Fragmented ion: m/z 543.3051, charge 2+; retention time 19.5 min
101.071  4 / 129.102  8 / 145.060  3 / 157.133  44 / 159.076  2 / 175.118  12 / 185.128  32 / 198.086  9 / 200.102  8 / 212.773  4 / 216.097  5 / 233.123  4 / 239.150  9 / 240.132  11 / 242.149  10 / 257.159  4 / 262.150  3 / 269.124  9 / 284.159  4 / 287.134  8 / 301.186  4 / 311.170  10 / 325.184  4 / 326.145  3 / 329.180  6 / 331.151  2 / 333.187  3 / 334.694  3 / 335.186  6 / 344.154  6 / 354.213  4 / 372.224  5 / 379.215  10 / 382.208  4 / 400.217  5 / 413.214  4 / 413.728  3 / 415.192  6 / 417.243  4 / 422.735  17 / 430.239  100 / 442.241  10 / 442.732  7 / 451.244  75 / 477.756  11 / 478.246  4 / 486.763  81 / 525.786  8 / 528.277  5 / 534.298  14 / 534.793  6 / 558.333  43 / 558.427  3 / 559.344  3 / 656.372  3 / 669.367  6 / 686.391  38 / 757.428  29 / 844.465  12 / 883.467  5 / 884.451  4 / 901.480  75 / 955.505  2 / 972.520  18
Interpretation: LAGSAQKPASR (prob. 99%)
Modified residues: none; Mass error: -3.0 ppm; Cleavages seen: 10 of 10; Protein's organism: Mus musculus; Observed mass: 1084.596 Da; Termini: one end was not made by the enzyme; Stretches of unproven order: none
Interpreted peaks: 175.12 = y1 | 262.15 = y2 | 333.19 = y3 | 430.24 = y4 | 558.33 = y5 | 686.39 = y6 | 757.43 = y7 | 379.22 = y7^2+ | 844.47 = y8 | 422.74 = y8^2+ | 901.48 = y9 | 451.24 = y9^2+ | 972.52 = y10 | 486.76 = y10^2+ | 185.13 = b2 | 242.15 = b3 | 329.18 = b4 | 400.22 = b5 | 528.28 = b6 | 656.37 = b7 | 413.21 = y4-NH3 | 669.37 = y6-NH3 | 334.69 = y6-H2O^2+ | 335.19 = y6-NH3^2+ | 413.73 = y8-H2O^2+ | 883.47 = y9-H2O | 884.45 = y9-NH3 | 442.24 = y9-H2O^2+ | 442.73 = y9-NH3^2+ | 477.76 = y10-H2O^2+ | 478.25 = y10-NH3^2+ | 311.17 = b4-H2O | 382.21 = b5-H2O | 157.13 = a2 | 301.19 = a4 | 372.22 = a5 | 534.30 = parent-H2O^2+ | 534.79 = parent-NH3^2+ | 145.06 = int. GS | 159.08 = int. SA | 198.09 = int. AGS-H2O | 200.10 = int. AQ | 216.10 = int. AGS | 257.16 = int. QK | 269.12 = int. SAQ-H2O | 287.13 = int. SAQ | 344.15 = int. GSAQ | 354.21 = int. QKP | 101.07 = imm. Q | 559.34 = y5 iso1

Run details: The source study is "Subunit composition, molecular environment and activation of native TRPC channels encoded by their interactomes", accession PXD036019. Organisms in this study: Mus musculus and Rattus norvegicus. Conditions of this sample: material: brain plasma membrane-enriched fraction; genotype: TRPC1 knockout; treatment: affinity purification with anti-TRPC1 antibodies (1A+1B); extract: solubilised in ComplexioLyte CL-91. Peptides were generated by digestion with trypsin.